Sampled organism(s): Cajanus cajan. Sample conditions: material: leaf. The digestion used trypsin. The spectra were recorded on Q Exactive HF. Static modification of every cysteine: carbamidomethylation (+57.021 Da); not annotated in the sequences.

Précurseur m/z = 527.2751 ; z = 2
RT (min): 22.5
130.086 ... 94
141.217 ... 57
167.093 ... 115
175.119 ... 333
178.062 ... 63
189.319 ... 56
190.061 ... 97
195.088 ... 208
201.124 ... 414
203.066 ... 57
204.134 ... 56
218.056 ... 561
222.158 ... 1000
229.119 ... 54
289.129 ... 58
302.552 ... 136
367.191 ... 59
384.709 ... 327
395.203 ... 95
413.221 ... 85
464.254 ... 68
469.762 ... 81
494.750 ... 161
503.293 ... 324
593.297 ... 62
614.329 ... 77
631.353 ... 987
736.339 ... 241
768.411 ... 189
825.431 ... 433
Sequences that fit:
1) DLGHQTVQR | 99%
Elemental formula: C43H72N16O15
Backbone bonds with an ion: 6 of 8
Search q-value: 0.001
Taxon: Cajanus cajan
Precursor neutral mass: 1052.536 Da
Order taken from the database: T6-Q8
Fragment assignments:
* 175.119 = y1+
* 503.293 = y4+
* 631.353 = y5+
* 768.411 = y6+
* 384.709 = y6++
* 825.431 = y7+
* 413.221 = y7++
* 469.762 = y8++
* 229.119 = b2+
* 614.329 = y5-NH3+
* 201.124 = a2+
* 167.093 = internal-GH-CO
* 195.088 = internal-GH